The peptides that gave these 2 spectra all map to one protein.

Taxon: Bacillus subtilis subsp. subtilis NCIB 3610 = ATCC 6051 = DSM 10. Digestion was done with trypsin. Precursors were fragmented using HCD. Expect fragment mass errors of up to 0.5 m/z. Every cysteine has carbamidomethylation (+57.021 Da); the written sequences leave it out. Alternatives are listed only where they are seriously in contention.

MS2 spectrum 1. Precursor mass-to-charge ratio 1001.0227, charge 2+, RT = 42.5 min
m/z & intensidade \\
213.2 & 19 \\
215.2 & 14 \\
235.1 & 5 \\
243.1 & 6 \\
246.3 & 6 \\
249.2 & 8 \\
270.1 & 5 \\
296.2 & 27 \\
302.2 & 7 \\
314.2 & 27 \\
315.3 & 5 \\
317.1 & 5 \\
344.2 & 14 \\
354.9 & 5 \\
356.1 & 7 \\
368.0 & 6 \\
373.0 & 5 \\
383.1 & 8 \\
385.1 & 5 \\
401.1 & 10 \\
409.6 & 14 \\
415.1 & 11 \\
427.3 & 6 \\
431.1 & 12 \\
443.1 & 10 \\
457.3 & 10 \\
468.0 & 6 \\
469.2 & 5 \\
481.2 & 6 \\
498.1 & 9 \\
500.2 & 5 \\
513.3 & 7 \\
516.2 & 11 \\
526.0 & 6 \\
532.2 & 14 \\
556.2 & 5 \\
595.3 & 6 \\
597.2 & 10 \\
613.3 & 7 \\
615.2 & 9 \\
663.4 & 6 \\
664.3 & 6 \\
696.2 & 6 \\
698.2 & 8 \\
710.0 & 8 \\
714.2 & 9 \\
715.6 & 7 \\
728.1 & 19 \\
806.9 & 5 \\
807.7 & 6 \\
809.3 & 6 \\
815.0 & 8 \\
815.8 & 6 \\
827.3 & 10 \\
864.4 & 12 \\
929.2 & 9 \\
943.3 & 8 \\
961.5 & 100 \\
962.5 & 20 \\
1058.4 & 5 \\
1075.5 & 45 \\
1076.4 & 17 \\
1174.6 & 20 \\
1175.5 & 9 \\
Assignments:
961.5 y11
1075.5 y12
314.2 b3
296.2 b3-H2O
962.5 y11 iso1
1174.6 y13
213.2 b2
1076.4 y12 iso1
532.2 y6
864.4 y10
431.1 y5
827.3 b8
1175.5 y13 iso1
613.3 b6
356.1 y4-H2O
809.3 b8-H2O
427.3 b4
663.4 y7
246.3 y2
595.3 b6-H2O
481.2 y11^2
1058.4 y12-NH3
317.1 y3
556.2 b5
Candidate peptides: {"IVTLEGDVVNPGGSMTGGAVK": "very high, 99%"}

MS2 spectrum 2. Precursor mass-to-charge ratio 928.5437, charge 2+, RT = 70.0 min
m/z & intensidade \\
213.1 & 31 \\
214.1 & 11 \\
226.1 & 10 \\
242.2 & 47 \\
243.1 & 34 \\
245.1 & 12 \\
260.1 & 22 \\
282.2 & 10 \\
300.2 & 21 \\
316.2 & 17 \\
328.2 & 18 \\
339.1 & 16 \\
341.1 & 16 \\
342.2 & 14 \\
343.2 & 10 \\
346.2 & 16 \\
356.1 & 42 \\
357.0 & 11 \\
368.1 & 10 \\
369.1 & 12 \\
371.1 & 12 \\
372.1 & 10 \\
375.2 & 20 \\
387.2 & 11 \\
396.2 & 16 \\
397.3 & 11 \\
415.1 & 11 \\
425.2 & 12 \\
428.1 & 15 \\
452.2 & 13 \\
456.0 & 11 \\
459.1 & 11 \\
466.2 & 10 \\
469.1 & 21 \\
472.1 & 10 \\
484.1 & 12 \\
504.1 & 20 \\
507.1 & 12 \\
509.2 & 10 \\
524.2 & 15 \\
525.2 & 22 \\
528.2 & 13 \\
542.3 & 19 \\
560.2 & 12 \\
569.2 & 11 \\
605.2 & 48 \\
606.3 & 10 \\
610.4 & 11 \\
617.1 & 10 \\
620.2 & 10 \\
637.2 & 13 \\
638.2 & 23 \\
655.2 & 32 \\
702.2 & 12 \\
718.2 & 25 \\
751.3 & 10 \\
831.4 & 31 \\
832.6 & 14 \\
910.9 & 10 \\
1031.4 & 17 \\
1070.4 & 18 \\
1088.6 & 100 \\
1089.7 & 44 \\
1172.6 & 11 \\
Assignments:
1088.6 y10
605.2 y5
242.2 y2-H2O
1089.7 y10 iso1
655.2 b6
831.4 y7
718.2 y6
638.2 b6-NH3
260.1 y2
525.2 b5-NH3
300.2 b3
375.2 y3
504.1 y4
542.3 b5
1031.4 y9
524.2 b5-H2O
428.1 b4
832.6 y7 iso1
637.2 b6-H2O
606.3 y5 iso1
282.2 b3-H2O
751.3 b7-NH3
Candidate peptides: {"SVIQNLLGTVLITEDLK": "very high, 99%"}

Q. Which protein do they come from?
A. Chromosome partition protein Smc (smc, P51834).

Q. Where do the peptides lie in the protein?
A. SVIQNLLGTVLITEDLK (615-631), IVTLEGDVVNPGGSMTGGAVK (646-666).

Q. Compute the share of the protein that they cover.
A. Residues covered: 38; residues in the protein: 1186; coverage: 3%.